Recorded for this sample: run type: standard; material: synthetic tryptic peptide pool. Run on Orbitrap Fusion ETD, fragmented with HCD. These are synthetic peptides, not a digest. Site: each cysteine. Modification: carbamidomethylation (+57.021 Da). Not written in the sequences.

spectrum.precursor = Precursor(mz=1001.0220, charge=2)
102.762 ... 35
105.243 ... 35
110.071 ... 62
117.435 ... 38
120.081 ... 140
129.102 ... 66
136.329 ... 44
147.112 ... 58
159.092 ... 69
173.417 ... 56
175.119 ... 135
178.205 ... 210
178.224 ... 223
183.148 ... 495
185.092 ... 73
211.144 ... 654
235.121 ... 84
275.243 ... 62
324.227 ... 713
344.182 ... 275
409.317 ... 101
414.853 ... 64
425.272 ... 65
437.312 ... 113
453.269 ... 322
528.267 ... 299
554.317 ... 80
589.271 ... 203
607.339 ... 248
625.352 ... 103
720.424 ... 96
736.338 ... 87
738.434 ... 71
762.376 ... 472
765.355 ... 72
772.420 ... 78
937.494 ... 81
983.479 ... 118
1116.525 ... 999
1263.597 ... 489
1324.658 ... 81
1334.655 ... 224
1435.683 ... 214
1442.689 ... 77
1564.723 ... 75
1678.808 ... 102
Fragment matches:
110.071	imm. H
120.081	imm. F
183.148	a2
185.092	PS internal
211.144	b2
235.121	PH internal
324.227	b3
344.182	y3
409.317	a4
437.312	b4
453.269	PILE internal
528.267	y5
554.317	PILET internal
589.271	PAGEPH internal
625.352	PILETA internal
720.424	b7-H2O
738.434	b7
762.376	y7
1116.525	y11
1263.597	y12
1435.683	y14
1564.723	y15
ID: LPILETAFPAGEPHPSPLD - 0.99
Modified residues: none
Formula: C93H141N21O28
Precursor error: +2.0 ppm
Intensity explained: 72%
Backbone bonds with an ion: 9 of 18
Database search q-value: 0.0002
Measured neutral mass: 2000.029 Da
Residues whose order the peaks leave open: L1-P2, T6-A7, P9-E12, P13-H14, P15-S16, P17-D19